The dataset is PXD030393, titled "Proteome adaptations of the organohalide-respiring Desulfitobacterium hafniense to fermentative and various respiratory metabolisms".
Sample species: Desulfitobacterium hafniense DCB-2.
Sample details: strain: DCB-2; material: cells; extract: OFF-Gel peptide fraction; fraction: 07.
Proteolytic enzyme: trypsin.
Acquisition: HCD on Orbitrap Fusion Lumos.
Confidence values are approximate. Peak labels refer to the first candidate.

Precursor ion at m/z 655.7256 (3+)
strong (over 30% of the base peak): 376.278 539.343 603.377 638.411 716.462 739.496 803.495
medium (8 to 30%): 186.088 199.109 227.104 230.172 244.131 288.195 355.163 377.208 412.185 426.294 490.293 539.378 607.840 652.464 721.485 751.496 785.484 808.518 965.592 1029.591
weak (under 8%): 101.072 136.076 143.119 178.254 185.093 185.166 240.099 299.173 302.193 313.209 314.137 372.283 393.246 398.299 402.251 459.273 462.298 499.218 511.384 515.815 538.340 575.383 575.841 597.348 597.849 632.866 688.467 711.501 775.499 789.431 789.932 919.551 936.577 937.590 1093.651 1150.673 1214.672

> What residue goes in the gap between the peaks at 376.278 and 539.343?
The distance between the peaks is 163.065, which fits the residue mass of tyrosine (Y), 163.063.

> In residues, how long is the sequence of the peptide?
Residues: 13.

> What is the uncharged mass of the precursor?
A neutral mass of 1964.155 Da follows from (m/z − 1.00728) × 3.

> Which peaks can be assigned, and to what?
376.278 is y1 +K[TMT6plex]; 539.343 is y2 +Y; 638.411 is y3 +V; 751.496 is y4 +I; 808.518 is y5 +G; 936.577 is y6 +Q; 377.208 is b1 +[TMT6plex]-M[Oxidation]; 490.293 is b2 +I; 603.377 is b3 +I; 716.462 is b4 +L; 803.495 is b5 +S; 1029.591 is b7 +PE; 1214.672 is b9 +QG; 919.551 is y6-NH3; 426.294 is b2-CH4SO; 539.378 is b3-CH4SO; 652.464 is b4-CH4SO; 739.496 is b5-CH4SO; 785.484 is b5-H2O; 965.592 is b7-CH4SO; 1093.651 is b8-CH4SO; 1150.673 is b9-CH4SO; 462.298 is a2; 575.383 is a3; 688.467 is a4; 775.499 is a5; 185.093 is internal-SP; 186.088 is internal-QG; 199.109 is internal-PE-CO; 227.104 is internal-PE; 299.173 is internal-QGI; 314.137 is internal-SPE; 355.163 is internal-PEQ; 412.185 is internal-PEQG; 101.072 is imm(Q); 136.076 is imm(Y); 230.172 is cleaved tag

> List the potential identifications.
[TMT6plex]-M[Oxidation]IILSPEQGIVYK[TMT6plex]
Assignment confidence: firm

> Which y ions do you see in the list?
y1, y2, y3, y4, y5 and y6.